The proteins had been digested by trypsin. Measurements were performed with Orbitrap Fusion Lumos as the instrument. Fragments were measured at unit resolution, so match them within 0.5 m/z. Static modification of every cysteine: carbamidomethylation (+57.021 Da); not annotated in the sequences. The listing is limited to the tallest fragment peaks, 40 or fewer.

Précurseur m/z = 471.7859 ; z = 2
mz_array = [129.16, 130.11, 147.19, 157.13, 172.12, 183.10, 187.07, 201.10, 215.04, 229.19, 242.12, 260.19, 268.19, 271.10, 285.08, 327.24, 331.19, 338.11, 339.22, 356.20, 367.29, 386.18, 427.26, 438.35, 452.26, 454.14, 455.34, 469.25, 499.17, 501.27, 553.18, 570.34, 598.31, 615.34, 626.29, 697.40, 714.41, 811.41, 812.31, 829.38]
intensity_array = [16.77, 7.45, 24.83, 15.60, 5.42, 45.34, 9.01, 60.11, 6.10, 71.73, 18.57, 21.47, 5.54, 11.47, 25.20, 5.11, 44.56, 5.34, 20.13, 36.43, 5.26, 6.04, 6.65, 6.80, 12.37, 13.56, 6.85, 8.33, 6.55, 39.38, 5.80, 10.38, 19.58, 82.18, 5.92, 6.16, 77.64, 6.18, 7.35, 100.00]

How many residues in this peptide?
Length: 9 residues.

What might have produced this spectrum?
{"LDVNGLALK": "99%"}

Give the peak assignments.
129.16: y1-18, 147.19: y1, 201.10: a2, 229.19: b2, 242.12: y2-18, 260.19: y2, 331.19: y3, 427.26: y4-17, 499.17: b5, 501.27: y5, 598.31: y6-17, 615.34: y6, 697.40: y7-17, 714.41: y7, 811.41: y8-18, 829.38: y8